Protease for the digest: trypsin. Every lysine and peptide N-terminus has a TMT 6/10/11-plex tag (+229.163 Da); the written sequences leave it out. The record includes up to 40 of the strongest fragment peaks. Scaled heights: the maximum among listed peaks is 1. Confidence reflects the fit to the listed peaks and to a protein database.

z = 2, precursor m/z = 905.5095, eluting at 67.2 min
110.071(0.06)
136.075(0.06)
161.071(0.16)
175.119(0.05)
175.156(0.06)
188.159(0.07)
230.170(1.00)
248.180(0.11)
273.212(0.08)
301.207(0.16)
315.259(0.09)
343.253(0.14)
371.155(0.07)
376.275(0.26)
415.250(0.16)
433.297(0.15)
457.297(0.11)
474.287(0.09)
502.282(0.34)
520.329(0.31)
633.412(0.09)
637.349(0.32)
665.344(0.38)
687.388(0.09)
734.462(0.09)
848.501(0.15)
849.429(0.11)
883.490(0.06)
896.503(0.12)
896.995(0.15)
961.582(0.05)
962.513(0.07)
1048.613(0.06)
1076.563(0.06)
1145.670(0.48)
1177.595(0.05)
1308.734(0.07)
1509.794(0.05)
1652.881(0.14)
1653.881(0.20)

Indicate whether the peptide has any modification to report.
No, none to report.

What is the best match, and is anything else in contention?
ANSYPSINTISGK (prob. 0.99)

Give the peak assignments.
376.275 y1, 433.297 y2, 520.329 y3, 633.412 y4, 734.462 y5, 848.501 y6, 961.582 y7, 1048.613 y8, 1145.670 y9, 1308.734 y10, 301.207 b1, 415.250 b2, 502.282 b3, 665.344 b4, 849.429 b6, 962.513 b7, 1076.563 b8, 1177.595 b9, 273.212 a1, 474.287 a3, 637.349 a4, 896.503 prec-H2O(2+), 896.995 prec-NH3(2+), 136.075 Imm-Y, 230.170 whole tag

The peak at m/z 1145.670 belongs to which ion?
Assignment for m/z 1145.670: y9, i.e. the last 9 residues (PSINTISGK), charge 1+.

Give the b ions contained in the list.
b1, b2, b3, b4, b6, b7, b8 and b9.

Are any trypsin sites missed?
No missed cleavages.

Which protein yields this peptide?
Deoxyribodipyrimidine photo-lyase (PF3D7_0513600, Q8I0W8), residues 888 to 900.